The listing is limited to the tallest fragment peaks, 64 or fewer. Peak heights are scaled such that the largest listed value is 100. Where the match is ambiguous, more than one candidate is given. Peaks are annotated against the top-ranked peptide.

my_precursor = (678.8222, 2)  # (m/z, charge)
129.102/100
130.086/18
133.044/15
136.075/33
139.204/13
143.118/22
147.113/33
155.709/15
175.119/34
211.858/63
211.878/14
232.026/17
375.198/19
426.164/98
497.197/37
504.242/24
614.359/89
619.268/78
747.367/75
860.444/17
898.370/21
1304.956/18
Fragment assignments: 175.12 is y1 +R, 375.20 is y3 +AE, 504.24 is y4 +E, 619.27 is y5 +D, 747.37 is y6 +K, 860.44 is y7 +I, 426.16 is b4, 497.20 is b5 +A
Best candidate: [Gln->pyro-Glu]-QAQDAIKDEAER (99%)
Mods: cyclisation to pyroglutamate on the N-terminus | Molecular formula: C55H89N17O23 | Theoretical neutral mass: 1355.6317 Da | Error: -1.4 ppm | Bond coverage: 7 of 11 | From protein: Small ribosomal subunit protein uS2 (rpsB, Q185S8) | Protein positions: 75-86 | Neutral mass: 1355.630 Da

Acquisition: The sample derives from Clostridioides difficile 630. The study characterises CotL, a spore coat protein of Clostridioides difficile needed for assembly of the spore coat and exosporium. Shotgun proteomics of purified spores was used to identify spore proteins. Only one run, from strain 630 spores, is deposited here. Recorded for this sample: strain: 630; material: spores; extract: total spore proteins, urea 8 M. Digest: trypsin. Tandem mass spectra were obtained on Q Exactive HF by means of HCD fragmentation.